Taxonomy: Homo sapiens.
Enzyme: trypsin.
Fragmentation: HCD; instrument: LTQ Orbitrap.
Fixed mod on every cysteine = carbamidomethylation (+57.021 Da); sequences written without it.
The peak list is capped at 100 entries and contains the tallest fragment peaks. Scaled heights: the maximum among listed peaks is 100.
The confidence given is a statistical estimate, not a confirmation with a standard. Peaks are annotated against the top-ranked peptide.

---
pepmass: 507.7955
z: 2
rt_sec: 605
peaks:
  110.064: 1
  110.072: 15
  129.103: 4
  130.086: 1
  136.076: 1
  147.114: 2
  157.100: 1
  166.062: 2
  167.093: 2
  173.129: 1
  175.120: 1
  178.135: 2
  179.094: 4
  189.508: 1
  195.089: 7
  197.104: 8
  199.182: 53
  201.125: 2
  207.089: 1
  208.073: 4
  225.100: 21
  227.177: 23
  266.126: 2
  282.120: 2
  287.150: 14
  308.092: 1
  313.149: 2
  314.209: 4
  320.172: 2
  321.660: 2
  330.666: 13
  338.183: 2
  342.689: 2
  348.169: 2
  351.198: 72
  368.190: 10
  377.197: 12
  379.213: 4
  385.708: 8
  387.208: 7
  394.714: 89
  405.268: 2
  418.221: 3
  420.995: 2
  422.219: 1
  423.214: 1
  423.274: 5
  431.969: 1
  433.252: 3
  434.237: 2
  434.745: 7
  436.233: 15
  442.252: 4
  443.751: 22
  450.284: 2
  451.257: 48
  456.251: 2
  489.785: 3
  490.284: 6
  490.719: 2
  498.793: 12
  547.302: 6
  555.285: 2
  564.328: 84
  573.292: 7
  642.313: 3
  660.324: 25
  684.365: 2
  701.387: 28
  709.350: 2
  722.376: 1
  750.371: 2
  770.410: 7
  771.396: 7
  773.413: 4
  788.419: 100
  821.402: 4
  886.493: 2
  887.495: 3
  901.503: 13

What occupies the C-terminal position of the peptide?
K (lysine).

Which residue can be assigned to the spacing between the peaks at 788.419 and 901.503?
gap=113.084; residue=leucine or isoleucine (L/I); residue mass=113.084

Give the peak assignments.
147.11,y1 +K
450.28,y3 +FR
564.33,y5 +GG
701.39,y6 +H
351.20,y6++
788.42,y7 +S
394.71,y7++
901.50,y8 +L
451.26,y8++
227.18,b2 +IL
314.21,b3 +S
434.75,b8++
129.10,y1-H2O
130.09,y1-NH3
684.37,y6-NH3
770.41,y7-H2O
771.40,y7-NH3
385.71,y7-H2O++
442.25,y8-H2O++
490.28,b5-H2O
547.30,b6-H2O
199.18,a2
498.79,precursor-H2O++
167.09,internal HG-CO
173.13,internal LS-CO
195.09,internal HG
197.10,internal SH-CO
201.13,internal LS
207.09,internal SH-H2O
225.10,internal SH
282.12,internal SHG
320.17,internal LSH-H2O
338.18,internal LSH
418.22,internal GGFR
110.07,immonium H

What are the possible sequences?
ILSHGGFRK
Posterior probability: 99%